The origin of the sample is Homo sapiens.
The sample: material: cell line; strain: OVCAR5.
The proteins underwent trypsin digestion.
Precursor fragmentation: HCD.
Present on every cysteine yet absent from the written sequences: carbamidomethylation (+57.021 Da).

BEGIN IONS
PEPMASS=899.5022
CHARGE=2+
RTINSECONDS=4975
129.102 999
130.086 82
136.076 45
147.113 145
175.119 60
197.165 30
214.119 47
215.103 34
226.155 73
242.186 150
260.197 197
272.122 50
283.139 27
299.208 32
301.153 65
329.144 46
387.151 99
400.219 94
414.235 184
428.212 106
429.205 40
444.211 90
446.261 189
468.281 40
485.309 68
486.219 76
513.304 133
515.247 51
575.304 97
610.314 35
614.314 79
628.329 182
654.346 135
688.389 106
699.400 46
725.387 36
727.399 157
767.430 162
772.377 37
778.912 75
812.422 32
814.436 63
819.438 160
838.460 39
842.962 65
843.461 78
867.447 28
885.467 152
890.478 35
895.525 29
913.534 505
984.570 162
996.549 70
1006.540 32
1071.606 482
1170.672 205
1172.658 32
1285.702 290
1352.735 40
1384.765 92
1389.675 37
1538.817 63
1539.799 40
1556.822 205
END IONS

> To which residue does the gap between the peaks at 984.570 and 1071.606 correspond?
A difference of 87.036 is observed; it matches serine (S), residue mass 87.032.

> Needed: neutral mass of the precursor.
1796.990 Da, the result of (m/z minus 1.00728) times 2.

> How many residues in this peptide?
A total of 17 residues.

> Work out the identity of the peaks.
147.113 (y(1) +K); 260.197 (y(2) +L); 446.261 (y(4) +GE); 575.304 (y(5) +E); 688.389 (y(6) +L); 913.534 (y(8) +PK); 984.570 (y(9) +A); 1071.606 (y(10) +S); 1170.672 (y(11) +V); 1285.702 (y(12) +D); 1384.765 (y(13) +V); 1556.822 (y(15) +GD); 778.912 (y(15)^2+); 842.962 (y(16)^2+ +K); 242.186 (b(2) +IK); 299.208 (b(3) +G); 414.235 (b(4) +D); 513.304 (b(5) +V); 628.329 (b(6) +D); 727.399 (b(7) +V); 814.436 (b(8) +S); 885.467 (b(9) +A); 1352.735 (b(13)); 1538.817 (b(15) +GE); 129.102 (y(1)-18); 130.086 (y(1)-17); 895.525 (y(8)-18); 1539.799 (y(15)-17); 610.314 (b(6)-18); 485.309 (a(5)); 699.400 (a(7)); 215.103 (int DV); 226.155 (int PK); 272.122 (int GDV); 301.153 (int KGD); 387.151 (int GDVD); 400.219 (int KGDV); 468.281 (int PKLE); 654.346 (int PKLEGE); 843.461 (y(16)^2+ isotope)

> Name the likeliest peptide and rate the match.
IKGDVDVSAPKLEGELK, 99%

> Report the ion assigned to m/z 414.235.
That peak, m/z 414.235, is b(4): the first 4 residues (IKGD), charge 1+.

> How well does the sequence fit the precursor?
Compared with the calculated m/z (899.5015), the error amounts to +0.8 ppm.

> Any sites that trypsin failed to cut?
2: after K2 and K11.